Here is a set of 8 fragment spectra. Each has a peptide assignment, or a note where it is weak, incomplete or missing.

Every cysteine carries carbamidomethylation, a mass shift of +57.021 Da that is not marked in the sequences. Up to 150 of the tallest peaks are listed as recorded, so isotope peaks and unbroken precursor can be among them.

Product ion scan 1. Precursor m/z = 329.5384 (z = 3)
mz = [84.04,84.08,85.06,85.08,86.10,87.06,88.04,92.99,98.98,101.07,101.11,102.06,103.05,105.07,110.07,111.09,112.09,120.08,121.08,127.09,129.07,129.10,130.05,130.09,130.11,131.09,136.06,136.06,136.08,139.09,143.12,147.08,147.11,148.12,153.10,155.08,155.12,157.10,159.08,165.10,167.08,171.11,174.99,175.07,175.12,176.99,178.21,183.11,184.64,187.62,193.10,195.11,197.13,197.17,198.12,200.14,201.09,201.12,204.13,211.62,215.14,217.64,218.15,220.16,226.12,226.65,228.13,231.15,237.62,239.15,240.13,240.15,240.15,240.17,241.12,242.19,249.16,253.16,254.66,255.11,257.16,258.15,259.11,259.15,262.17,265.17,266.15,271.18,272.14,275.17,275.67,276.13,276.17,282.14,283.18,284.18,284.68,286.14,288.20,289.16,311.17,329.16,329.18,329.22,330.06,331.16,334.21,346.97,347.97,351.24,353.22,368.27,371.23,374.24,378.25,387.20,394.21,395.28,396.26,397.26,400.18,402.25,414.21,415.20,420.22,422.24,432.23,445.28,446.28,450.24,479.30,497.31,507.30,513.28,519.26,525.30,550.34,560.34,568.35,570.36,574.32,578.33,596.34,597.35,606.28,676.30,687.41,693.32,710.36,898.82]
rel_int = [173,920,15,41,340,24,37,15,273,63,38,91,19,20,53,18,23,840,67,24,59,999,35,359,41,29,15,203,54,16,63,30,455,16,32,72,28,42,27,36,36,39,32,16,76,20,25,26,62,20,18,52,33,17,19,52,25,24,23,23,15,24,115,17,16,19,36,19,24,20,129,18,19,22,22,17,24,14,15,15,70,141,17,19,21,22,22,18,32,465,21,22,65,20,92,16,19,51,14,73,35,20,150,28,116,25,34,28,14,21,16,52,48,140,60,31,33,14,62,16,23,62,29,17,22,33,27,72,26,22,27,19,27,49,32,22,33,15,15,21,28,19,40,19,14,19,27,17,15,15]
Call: none found

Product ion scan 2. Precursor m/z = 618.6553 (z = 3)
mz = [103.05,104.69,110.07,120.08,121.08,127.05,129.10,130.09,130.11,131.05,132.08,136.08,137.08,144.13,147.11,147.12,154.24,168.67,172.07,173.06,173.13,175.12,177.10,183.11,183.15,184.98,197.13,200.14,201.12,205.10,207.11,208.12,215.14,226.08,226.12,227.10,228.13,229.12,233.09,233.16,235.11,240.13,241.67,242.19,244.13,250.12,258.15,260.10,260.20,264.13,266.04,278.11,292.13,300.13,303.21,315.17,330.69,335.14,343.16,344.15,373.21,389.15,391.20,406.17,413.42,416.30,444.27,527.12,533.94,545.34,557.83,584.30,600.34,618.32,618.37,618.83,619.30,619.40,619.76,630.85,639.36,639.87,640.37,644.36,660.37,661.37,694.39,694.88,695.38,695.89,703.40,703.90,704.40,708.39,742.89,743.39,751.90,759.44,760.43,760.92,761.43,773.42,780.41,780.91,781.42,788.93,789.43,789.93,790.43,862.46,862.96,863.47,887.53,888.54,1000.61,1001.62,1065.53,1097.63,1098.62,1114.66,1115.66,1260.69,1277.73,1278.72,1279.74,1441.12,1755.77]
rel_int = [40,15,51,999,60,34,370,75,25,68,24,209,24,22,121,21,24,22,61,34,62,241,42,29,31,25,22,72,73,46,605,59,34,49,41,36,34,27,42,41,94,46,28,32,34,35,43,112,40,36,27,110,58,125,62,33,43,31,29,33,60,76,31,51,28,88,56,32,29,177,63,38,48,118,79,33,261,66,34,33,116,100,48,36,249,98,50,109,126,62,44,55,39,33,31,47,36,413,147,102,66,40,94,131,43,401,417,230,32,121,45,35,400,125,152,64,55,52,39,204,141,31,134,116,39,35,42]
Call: [Acetyl]-SFGNQYNLKVDELKR as its M+1 isotope
Estimated confidence: secure
Next best: none close
Peak labels: {"175.12": "y1", "303.21": "y2", "416.30": "y3", "545.34": "y4", "660.37": "y5", "330.69": "y5^2", "759.44": "y6", "887.53": "y7", "444.27": "y7^2", "1000.61": "y8", "1114.66": "y9", "557.83": "y9^2", "1277.73": "y10", "639.36": "y10^2", "703.40": "y11^2", "788.93": "y13^2", "862.46": "y14^2", "200.14": "y3-NH3^2", "1097.63": "y9-NH3", "1260.69": "y10-NH3", "630.85": "y10-NH3^2", "694.39": "y11-H2O^2", "694.88": "y11-NH3^2", "751.90": "y12-NH3^2", "780.41": "y13-NH3^2", "618.32": "p^3", "172.07": "internal-GN", "177.10": "internal-FG-CO", "205.10": "internal-FG", "228.13": "internal-NL", "242.19": "internal-LK", "250.12": "internal-YN-CO", "264.13": "internal-QY-CO", "278.11": "internal-YN", "292.13": "internal-QY", "300.13": "internal-GNQ", "344.15": "internal-VDE", "391.20": "internal-YNL", "406.17": "internal-NQY", "120.08": "F immonium", "136.08": "Y immonium", "121.08": "F immonium+i", "137.08": "Y immonium+i", "639.87": "y10^2+i", "640.37": "y10^2+2i", "661.37": "y5+i", "695.38": "y11-NH3^2+i", "695.89": "y11-NH3^2+2i", "703.90": "y11^2+i", "704.40": "y11^2+2i", "760.43": "y6+i", "761.43": "y6+2i", "780.91": "y13-NH3^2+i", "781.42": "y13-NH3^2+2i", "789.43": "y13^2+i", "789.93": "y13^2+2i", "790.43": "y13^2+3i", "862.96": "y14^2+i", "863.47": "y14^2+2i", "888.54": "y7+i", "1001.62": "y8+i", "1098.62": "y9-NH3+i", "1115.66": "y9+i", "1278.72": "y10+i", "1279.74": "y10+2i"}

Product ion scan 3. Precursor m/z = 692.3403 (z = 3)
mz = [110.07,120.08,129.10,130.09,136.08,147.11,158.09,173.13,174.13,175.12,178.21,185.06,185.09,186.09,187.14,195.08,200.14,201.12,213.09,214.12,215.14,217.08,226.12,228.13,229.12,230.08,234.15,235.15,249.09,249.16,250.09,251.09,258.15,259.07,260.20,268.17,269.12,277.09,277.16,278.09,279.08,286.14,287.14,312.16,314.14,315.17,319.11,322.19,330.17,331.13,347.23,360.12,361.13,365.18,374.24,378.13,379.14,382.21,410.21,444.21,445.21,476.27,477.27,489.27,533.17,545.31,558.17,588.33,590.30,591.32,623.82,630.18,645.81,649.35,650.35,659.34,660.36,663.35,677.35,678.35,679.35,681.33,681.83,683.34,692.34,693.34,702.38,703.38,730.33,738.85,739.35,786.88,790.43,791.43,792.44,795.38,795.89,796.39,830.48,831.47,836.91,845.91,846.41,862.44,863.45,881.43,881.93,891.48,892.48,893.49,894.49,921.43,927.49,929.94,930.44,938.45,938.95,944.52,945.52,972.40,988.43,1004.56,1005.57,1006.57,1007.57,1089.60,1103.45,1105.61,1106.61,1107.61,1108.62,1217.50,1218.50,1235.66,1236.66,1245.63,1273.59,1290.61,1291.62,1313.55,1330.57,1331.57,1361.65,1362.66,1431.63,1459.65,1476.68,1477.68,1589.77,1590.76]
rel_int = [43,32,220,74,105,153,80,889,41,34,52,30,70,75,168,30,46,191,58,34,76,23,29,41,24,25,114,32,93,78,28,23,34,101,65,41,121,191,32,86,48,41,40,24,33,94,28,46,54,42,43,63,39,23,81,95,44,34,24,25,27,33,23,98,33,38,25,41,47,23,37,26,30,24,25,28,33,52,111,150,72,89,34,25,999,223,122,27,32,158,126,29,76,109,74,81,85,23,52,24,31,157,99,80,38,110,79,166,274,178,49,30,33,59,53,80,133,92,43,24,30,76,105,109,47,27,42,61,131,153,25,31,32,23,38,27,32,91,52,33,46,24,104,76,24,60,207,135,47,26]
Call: no peptide assigned

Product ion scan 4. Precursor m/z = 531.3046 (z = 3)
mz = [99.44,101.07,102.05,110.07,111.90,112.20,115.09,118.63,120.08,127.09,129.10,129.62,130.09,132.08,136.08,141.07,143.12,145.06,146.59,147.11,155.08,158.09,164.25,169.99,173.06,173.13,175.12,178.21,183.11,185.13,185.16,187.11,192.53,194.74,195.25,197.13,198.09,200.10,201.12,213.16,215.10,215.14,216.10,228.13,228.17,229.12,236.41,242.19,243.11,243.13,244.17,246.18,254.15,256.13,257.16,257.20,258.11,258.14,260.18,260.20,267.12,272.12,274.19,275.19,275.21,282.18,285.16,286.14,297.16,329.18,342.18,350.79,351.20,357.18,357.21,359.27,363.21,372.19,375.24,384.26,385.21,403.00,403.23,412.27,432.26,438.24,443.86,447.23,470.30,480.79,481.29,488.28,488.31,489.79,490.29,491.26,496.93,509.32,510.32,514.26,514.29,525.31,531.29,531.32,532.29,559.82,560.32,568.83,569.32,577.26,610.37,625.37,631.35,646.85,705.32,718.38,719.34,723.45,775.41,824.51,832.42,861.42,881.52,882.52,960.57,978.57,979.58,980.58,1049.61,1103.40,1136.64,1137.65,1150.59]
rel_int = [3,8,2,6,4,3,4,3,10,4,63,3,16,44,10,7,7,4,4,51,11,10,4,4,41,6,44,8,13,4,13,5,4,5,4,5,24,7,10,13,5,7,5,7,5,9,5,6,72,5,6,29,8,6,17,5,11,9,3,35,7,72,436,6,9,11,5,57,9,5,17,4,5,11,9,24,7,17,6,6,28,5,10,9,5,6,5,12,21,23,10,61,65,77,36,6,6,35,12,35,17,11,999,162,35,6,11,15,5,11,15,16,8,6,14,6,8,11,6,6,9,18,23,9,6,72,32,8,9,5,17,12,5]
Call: no peptide assigned

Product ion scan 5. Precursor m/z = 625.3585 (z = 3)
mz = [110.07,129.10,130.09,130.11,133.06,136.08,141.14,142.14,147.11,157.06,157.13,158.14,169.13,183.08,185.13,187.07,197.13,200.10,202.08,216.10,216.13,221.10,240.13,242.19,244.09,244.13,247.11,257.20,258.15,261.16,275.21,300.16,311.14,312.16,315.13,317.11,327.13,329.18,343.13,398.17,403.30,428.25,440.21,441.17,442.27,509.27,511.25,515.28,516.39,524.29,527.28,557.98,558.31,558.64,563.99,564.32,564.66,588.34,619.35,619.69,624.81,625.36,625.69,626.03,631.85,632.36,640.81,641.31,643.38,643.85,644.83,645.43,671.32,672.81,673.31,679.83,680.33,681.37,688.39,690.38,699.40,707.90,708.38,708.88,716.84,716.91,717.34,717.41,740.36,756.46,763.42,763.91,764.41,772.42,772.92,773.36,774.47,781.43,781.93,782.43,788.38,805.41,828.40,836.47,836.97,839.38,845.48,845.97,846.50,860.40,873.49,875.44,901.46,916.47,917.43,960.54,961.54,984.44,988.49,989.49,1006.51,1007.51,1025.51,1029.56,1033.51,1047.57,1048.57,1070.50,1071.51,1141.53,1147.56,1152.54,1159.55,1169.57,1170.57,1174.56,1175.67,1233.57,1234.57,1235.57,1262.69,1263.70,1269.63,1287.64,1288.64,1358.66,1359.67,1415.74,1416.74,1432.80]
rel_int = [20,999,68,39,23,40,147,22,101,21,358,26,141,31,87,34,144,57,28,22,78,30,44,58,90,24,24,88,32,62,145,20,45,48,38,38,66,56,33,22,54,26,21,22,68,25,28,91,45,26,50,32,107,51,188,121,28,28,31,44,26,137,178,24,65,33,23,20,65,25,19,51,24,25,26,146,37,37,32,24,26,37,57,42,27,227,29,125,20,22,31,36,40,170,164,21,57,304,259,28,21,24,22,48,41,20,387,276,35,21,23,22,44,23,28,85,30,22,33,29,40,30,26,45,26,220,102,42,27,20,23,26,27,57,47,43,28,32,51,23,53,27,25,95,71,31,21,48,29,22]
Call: unidentified

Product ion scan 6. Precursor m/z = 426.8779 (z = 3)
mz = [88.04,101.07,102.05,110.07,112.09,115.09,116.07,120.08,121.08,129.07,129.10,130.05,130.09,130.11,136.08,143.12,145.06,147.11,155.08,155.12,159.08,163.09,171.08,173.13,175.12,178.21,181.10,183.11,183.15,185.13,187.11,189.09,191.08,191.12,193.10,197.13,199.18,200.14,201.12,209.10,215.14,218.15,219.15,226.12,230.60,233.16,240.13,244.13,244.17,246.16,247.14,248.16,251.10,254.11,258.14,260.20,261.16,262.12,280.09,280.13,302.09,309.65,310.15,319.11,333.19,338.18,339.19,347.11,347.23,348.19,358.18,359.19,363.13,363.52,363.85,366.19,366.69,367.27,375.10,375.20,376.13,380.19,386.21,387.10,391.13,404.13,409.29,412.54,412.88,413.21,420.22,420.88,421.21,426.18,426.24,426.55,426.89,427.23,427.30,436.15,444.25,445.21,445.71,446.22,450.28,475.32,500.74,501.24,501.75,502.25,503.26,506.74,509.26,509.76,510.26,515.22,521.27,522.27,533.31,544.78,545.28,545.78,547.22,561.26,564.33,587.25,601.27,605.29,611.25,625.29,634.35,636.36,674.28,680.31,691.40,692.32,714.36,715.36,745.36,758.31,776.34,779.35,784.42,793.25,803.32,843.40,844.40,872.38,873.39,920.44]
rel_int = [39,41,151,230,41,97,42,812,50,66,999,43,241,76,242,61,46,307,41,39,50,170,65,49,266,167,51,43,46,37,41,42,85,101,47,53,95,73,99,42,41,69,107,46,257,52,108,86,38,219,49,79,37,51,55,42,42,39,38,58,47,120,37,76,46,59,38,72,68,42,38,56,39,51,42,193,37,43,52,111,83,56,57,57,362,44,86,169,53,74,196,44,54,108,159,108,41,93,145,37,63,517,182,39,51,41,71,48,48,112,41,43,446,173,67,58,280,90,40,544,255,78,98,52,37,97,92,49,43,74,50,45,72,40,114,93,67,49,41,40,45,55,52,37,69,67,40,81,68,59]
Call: [Acetyl]-FAKGDRADEAR as its M+1 isotope
Estimated confidence: probable
Next best: none close
Peak labels: {"175.12": "y1", "246.16": "y2", "375.20": "y3", "445.21": "y8^2", "509.26": "y9^2", "544.78": "y10^2", "363.52": "y10^3", "561.26": "b5", "359.19": "b6^2", "872.38": "y8-NH3", "500.74": "y9-NH3^2", "426.55": "p^3", "88.04": "D immonium", "102.05": "E immonium", "112.09": "R-NH3 immonium", "120.08": "F immonium", "121.08": "F immonium+i", "363.85": "y10^3+i", "426.89": "p^3+i", "445.71": "y8^2+i", "446.22": "y8^2+2i", "501.24": "y9-NH3^2+i", "501.75": "y9-NH3^2+2i", "509.76": "y9^2+i", "510.26": "y9^2+2i", "545.28": "y10^2+i", "545.78": "y10^2+2i", "873.39": "y8-NH3+i"}

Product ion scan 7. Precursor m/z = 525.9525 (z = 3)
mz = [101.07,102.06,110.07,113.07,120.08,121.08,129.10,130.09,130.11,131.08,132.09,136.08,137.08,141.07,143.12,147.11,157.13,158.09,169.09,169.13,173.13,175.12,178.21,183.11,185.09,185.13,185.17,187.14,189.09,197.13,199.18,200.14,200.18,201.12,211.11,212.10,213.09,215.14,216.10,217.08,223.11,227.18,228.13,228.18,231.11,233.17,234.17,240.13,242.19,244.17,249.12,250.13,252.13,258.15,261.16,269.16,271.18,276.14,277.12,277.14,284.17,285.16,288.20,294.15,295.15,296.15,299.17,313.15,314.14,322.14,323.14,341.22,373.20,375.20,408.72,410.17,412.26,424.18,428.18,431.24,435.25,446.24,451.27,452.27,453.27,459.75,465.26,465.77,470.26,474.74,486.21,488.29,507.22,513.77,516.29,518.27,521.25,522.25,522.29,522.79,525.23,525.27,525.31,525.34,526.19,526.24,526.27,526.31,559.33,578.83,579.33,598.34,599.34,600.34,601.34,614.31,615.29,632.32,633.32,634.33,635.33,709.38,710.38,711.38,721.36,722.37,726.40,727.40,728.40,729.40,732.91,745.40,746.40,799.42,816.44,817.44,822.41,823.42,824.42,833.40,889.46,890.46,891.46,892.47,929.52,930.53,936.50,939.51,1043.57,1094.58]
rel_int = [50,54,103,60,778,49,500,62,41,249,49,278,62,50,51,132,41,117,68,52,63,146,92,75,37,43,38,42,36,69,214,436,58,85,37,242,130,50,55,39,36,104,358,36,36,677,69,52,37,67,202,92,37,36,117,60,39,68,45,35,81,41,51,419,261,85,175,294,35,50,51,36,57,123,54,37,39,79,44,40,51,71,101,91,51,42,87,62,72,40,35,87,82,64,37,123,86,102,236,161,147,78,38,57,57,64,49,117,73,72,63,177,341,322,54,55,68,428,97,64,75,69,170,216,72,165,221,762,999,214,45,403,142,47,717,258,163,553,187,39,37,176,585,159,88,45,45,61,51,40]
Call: [Acetyl]-QISFELALEEINK
Estimated confidence: probable
Next best: none close
Peak labels: {"147.11": "y1", "131.08": "y2^2", "632.32": "y5", "745.40": "y6", "373.20": "y6^2", "816.44": "y7", "408.72": "y7^2", "929.52": "y8", "465.26": "y8^2", "129.10": "y1-H2O", "130.09": "y1-NH3", "614.31": "y5-H2O", "615.29": "y5-NH3", "727.40": "y6-H2O", "799.42": "y7-NH3", "486.21": "internal-EEIN", "101.07": "Q immonium", "102.06": "E immonium", "120.08": "F immonium", "121.08": "F immonium+i", "130.11": "y1-H2O+i", "465.77": "y8^2+i", "633.32": "y5+i", "634.33": "y5+2i", "746.40": "y6+i", "817.44": "y7+i", "930.53": "y8+i"}

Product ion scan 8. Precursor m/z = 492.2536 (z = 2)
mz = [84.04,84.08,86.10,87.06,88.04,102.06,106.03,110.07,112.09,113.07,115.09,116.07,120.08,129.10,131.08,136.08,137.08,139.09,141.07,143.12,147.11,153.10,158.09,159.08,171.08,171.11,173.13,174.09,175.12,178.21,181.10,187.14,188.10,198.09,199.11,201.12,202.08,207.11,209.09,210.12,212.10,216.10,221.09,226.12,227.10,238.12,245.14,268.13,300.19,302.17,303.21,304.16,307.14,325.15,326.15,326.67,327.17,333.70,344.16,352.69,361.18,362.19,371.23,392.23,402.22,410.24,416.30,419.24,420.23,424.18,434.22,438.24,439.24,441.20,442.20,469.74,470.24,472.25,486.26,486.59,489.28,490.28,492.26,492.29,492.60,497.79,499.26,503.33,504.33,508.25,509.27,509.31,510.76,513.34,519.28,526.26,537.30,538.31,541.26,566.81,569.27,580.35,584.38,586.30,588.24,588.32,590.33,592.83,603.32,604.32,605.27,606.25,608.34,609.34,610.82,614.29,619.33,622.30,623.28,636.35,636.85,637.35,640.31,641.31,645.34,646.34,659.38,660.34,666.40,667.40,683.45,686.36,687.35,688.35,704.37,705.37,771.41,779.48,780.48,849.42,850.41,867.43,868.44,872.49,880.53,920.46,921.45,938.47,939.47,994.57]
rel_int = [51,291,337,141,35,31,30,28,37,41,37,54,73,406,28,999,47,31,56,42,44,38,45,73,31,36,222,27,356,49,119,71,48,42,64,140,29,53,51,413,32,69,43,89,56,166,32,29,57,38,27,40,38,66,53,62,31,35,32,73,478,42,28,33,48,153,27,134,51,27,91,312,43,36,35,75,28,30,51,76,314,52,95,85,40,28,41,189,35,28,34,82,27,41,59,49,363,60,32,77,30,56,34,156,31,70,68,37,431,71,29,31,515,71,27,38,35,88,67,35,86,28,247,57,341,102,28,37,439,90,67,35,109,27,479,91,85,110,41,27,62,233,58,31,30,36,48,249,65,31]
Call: [Acetyl]-AYTNKGER as its M+3 isotope
Estimated confidence: probable
Next best: none close
Peak labels: {"175.12": "y1", "304.16": "y2", "361.18": "y3", "489.28": "y4", "245.14": "y4^2", "603.32": "y5", "302.17": "y5^2", "704.37": "y6", "352.69": "y6^2", "867.43": "y7", "434.22": "y7^2", "158.09": "y1-NH3", "344.16": "y3-NH3", "472.25": "y4-NH3", "586.30": "y5-NH3", "686.36": "y6-H2O", "687.35": "y6-NH3", "849.42": "y7-H2O", "850.41": "y7-NH3", "84.04": "E-H2O immonium", "84.08": "K-NH3 immonium", "87.06": "N immonium", "102.06": "E immonium", "112.09": "R-NH3 immonium", "136.08": "Y immonium", "137.08": "Y immonium+i", "362.19": "y3+i", "490.28": "y4+i", "604.32": "y5+i", "688.35": "y6-NH3+i", "705.37": "y6+i", "868.44": "y7+i"}

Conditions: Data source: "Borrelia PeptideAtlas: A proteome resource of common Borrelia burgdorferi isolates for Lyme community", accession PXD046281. The sample is from Borreliella burgdorferi.